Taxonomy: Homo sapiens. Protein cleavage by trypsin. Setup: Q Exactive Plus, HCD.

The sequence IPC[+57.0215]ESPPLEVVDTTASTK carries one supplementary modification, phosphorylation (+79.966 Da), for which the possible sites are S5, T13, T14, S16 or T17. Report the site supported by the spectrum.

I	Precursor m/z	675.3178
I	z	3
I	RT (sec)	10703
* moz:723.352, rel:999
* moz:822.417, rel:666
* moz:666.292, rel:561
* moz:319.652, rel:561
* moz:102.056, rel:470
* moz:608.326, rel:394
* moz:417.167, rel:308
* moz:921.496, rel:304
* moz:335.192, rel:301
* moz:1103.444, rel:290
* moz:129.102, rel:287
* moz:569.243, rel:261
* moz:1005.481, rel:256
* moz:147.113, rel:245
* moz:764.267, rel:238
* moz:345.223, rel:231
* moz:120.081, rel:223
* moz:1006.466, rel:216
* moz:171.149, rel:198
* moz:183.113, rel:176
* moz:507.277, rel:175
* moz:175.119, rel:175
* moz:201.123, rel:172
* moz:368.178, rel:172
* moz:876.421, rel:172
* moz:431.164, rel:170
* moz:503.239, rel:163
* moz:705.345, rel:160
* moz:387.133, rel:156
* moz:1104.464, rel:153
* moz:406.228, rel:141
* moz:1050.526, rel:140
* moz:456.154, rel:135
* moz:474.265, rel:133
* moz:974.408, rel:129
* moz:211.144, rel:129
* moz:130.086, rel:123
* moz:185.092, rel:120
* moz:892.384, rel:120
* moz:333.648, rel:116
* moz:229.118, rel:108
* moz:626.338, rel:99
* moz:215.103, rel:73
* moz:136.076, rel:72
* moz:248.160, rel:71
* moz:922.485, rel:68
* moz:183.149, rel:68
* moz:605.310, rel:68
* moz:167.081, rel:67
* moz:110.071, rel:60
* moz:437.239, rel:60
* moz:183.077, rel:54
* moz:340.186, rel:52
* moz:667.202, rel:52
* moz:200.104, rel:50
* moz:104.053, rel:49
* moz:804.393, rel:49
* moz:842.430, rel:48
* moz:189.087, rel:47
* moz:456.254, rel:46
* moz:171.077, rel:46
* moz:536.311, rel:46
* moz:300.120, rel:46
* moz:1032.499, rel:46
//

The evidence from y6 at 608.326, y7 at 723.352 and y8 at 822.417 fits S5 and not T13. On the basis of y6 at 608.326, y7 at 723.352 and y8 at 822.417, the site that fits is S5, not T14. The assignment to S5 agrees with y6 at 608.326, y7 at 723.352 and y8 at 822.417, while the assignment to S16 does not. Assigned site S5: IPC[+57.0215]ES[+79.9663]PPLEVVDTTASTK.

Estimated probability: 0.99
Peak assignments: imm(E) at 102.06; y1-18 at 129.10; y1-17 at 130.09; y1 at 147.11; internal ST-18 at 171.08; a2 at 183.15; internal ST at 189.09; internal EV-28 at 201.12; b2 at 211.14; internal VD at 215.10; internal EV at 229.12; y2 at 248.16; y3 at 335.19; internal PLE at 340.19; internal PC[+57.0215]E at 387.13; y4 at 406.23; internal PPLE at 437.24; y5 at 507.28; internal PPLEV at 536.31; b5-98 at 569.24; y6 at 608.33; b6-98 at 666.29; y7-18 at 705.35; y7 at 723.35; b6 at 764.27; y8 at 822.42; b8-98 at 876.42; y9 at 921.50; b8 at 974.41; b9-98 at 1005.48; y10 at 1050.53; b9 at 1103.44